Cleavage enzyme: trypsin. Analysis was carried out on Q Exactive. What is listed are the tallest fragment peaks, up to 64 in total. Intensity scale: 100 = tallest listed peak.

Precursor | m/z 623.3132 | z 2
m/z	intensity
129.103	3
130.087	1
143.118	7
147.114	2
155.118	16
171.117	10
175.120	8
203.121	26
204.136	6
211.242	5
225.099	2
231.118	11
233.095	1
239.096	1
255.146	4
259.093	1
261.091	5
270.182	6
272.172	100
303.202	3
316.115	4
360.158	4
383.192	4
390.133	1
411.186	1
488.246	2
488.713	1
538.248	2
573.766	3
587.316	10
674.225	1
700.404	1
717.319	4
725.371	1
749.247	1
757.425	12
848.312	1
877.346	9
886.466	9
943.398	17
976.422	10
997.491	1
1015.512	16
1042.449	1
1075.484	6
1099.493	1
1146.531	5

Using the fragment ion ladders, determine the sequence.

In neutral form, the 2+ precursor at m/z 623.3132 has a mass of 1244.612 Da.

y ions in order from the C-terminus, measured from water plus a proton (19.018):
y1 175.120: +156.102 = R
y2 272.172: +97.052 = P
y4 488.246: +216.074 = a mass that would fit D + T, or E + S
y5 587.316: +99.070 = V
y6 700.404: +113.088 = L/I
y7 757.425: +57.021 = G
y8 886.466: +129.041 = E
y9 1015.512: +129.046 = E
End of the y ladder to MH+: 230.11 = a mass that would fit E + T, or M + V

We read the b series from the N-terminus, starting from a proton (1.007):
b2 231.118: +230.111 = a mass that would fit M + V
b3 360.158: +129.040 = E

Together the steps give <230.111>EEGLV<216.074>PR, with each open stretch written as its mass. Read L as L or I.

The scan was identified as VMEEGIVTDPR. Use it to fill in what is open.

230.111 = VM (calculated 230.109)
216.074 = TD (calculated 216.075)
The peptide's calculated mass is 1244.607 Da.

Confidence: 99%
Marked peaks:
m/z 175.120: y1
m/z 203.121: a2
m/z 231.118: b2
m/z 233.095: ME-CO internal
m/z 255.146: y2-NH3
m/z 259.093: EE internal
m/z 261.091: ME internal
m/z 270.182: GIV internal
m/z 272.172: y2
m/z 316.115: EEG internal
m/z 360.158: b3
m/z 390.133: MEE internal
m/z 488.246: y4
m/z 573.766: y10(2+)
m/z 587.316: y5
m/z 700.404: y6
m/z 757.425: y7
m/z 886.466: y8
m/z 997.491: y9-H2O
m/z 1015.512: y9
m/z 1146.531: y10